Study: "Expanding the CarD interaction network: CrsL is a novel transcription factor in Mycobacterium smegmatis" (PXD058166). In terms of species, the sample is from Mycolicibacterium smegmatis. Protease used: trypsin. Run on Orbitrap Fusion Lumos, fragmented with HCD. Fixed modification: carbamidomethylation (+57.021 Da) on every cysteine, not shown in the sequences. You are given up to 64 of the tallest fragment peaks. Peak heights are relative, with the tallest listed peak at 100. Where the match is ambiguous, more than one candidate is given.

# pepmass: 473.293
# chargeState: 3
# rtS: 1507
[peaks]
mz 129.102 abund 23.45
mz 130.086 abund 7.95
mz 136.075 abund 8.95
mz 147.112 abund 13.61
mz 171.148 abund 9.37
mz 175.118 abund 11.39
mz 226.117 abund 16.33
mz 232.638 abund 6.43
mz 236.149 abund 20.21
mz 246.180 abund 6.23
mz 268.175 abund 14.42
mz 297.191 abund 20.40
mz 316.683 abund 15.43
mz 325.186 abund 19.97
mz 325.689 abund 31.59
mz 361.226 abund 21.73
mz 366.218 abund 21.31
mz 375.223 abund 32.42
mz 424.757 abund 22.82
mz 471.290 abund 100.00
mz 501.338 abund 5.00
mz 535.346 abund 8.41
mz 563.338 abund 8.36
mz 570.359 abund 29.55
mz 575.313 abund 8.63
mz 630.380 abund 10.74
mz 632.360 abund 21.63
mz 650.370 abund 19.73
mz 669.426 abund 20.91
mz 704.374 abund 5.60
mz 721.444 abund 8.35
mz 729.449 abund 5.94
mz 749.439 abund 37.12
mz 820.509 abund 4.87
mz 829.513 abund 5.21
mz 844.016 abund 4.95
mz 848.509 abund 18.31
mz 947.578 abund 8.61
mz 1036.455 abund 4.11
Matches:
#1 HRIGVSVVVPGAVK (0.99)
Modifications: none
Chemical formula: C64H112N20O16
Calculated monoisotopic mass: 1416.8565 Da
Share of listed intensity explained: 79%
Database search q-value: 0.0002
Species: Mycolicibacterium smegmatis
Precursor neutral mass: 1416.857 Da
Fragment annotation: 471.290: y5, 749.439: b7, 375.223: b7++, 325.689: b6++, 570.359: y6, 129.102: y1-H2O, 424.757: b8++, 632.360: b6-H2O, 366.218: b7-H2O++, 669.426: y7, 236.149: y5++, 325.186: internal VPGA, 650.370: b6, 848.509: b8, 226.117: internal PGA, 316.683: b6-H2O++, 147.112: y1, 947.578: b9, 535.346: a5, 563.338: b5, 721.444: a7, 130.086: y1-NH3, 232.638: b4++, 246.180: y2, 820.509: a8